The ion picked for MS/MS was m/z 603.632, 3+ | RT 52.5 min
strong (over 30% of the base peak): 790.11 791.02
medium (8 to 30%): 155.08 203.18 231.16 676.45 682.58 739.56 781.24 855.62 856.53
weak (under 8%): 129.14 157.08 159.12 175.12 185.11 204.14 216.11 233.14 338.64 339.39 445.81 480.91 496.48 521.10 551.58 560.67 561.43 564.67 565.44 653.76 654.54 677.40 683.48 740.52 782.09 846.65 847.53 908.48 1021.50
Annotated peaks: y1 175.12 | y5 676.45 | y7++ 445.81 | y8++ 496.48 | y10++ 653.76 | y11++ 682.58 | y12++ 739.56 | y13++ 790.11 | y14++ 855.62 | b2 231.16 | a2 203.18 | y13-H2O++ or y13-NH3++ 781.24 | W immonium 159.12 | y5 isotope 677.40
Peptide call: VMTNGWETVDMTLRR - confident, 99%
Chemical formula: C76H125N23O24S2 | Matched intensity: 59% | Bond coverage: 9 of 14 | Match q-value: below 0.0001 | Measured neutral mass: 1807.874 Da | Order not fixed by the main ion series: W6-E7, V9-D10, M11-R14

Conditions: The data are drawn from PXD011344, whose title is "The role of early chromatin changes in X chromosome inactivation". The sample originates from Mus musculus. Sample conditions: strain: TX1072 female embryonic stem cell line or derived clone; material: embryonic stem cell nuclear extract; extract: anti-FLAG immunoprecipitation, on-bead digest. enzyme=trypsin. Run on Orbitrap Fusion, fragmented with HCD. Fragment masses are of low resolution, good to about 0.5 m/z.